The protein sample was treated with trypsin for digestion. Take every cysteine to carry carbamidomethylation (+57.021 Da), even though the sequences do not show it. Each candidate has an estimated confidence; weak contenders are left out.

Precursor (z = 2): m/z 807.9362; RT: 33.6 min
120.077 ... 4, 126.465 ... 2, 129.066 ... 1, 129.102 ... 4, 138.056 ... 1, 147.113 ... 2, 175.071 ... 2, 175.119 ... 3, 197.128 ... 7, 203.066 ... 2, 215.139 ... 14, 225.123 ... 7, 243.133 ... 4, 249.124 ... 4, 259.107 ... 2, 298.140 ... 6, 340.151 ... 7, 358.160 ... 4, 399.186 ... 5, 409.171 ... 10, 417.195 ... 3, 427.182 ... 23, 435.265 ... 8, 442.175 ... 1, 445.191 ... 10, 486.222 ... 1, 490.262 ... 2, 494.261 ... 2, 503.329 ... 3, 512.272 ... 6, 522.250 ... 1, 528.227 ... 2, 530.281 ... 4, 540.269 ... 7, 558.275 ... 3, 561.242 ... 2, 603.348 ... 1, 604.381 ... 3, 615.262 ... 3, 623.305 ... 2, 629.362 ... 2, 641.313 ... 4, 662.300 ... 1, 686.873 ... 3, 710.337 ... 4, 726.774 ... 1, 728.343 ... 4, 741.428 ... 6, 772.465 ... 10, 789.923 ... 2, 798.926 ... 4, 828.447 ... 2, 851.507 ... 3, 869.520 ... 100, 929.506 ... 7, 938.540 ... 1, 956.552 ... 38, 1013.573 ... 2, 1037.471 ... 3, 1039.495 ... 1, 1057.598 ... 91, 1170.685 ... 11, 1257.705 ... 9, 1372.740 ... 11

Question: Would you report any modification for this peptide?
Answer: The answer is no.

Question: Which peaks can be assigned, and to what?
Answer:
| m/z | ion |
|---|---|
| 129.102 | y1-H2O |
| 147.113 | y1 |
| 175.071 | int(DS-CO) |
| 203.066 | int(DS) |
| 215.139 | a2 |
| 225.123 | b2-H2O |
| 243.133 | b2 |
| 340.151 | b3-H2O |
| 358.160 | b3 |
| 417.195 | a4 |
| 427.182 | b4-H2O |
| 435.265 | y8 2+ |
| 445.191 | b4 |
| 503.329 | y4 |
| 530.281 | a5 |
| 540.269 | b5-H2O |
| 558.275 | b5 |
| 604.381 | y5 |
| 629.362 | y12 2+ |
| 641.313 | b6-H2O |
| 686.873 | y13 2+ |
| 728.343 | b7-H2O |
| 772.465 | y7 |
| 798.926 | parent-H2O 2+ |
| 851.507 | y8-H2O |
| 869.520 | y8 |
| 938.540 | y9-H2O |
| 956.552 | y9 |
| 1057.598 | y10 |
| 1170.685 | y11 |
| 1257.705 | y12 |
| 1372.740 | y13 |

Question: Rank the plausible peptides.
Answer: EIDSITSPPATSLRK
Assignment confidence: very strong

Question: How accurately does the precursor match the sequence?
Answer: We calculate m/z 807.9385, so the error is -2.8 ppm.

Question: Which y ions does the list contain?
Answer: y1, y4, y5, y7, y8, y9, y10, y11, y12 and y13.